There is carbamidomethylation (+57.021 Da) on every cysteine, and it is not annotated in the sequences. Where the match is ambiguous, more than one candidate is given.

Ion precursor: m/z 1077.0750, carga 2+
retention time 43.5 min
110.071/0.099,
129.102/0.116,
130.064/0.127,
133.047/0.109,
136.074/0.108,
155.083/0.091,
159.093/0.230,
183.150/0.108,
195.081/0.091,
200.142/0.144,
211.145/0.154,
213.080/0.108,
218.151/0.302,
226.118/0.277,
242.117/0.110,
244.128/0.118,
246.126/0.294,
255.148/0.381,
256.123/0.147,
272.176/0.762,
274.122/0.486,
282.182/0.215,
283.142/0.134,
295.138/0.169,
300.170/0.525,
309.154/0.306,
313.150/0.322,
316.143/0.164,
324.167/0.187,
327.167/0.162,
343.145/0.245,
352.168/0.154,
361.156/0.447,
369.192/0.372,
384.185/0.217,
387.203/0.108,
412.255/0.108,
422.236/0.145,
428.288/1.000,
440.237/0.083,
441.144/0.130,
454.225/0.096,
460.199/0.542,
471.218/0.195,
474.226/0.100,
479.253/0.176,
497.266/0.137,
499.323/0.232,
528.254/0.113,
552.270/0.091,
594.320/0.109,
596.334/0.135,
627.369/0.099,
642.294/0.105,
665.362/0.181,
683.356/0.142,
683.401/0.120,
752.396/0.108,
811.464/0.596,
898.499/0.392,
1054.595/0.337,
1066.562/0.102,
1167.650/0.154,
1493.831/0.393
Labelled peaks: {"218.151": "y2", "428.288": "y4", "499.323": "y5", "811.464": "y8", "898.499": "y9", "1054.595": "y11", "1493.831": "y16", "300.170": "b2", "460.199": "b3", "129.102": "y1-H2O", "272.176": "a2", "226.118": "internal PGA", "244.128": "internal GVS", "282.182": "internal APL", "295.138": "internal PSQ-H2O", "313.150": "internal PSQ", "327.167": "internal PGAT", "343.145": "internal CLS-H2O", "361.156": "internal CLS", "384.185": "internal PSQA", "387.203": "internal LCL", "594.320": "internal PSQAPL", "159.093": "W immonium"}
Likeliest peptide: WLCLSPGATIGVSPSQAPLAK
Estimated probability: 0.99
Chemical formula: C97H157N25O28S
Theoretical neutral mass: 2152.1351 Da
Bonds covered: 9 of 20
Residues the ladder does not order: W1-L2, L4-S5, P6-I10, G11-V12, P14-Q16, P18-L19, A20-K21

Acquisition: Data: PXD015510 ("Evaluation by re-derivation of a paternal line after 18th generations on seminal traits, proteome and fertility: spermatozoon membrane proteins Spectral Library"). Sample source (organism): Oryctolagus cuniculus cuniculus. The sample: strain: paternal line R; material: spermatozoa. Proteins were digested with trypsin. Acquired on TripleTOF 5600.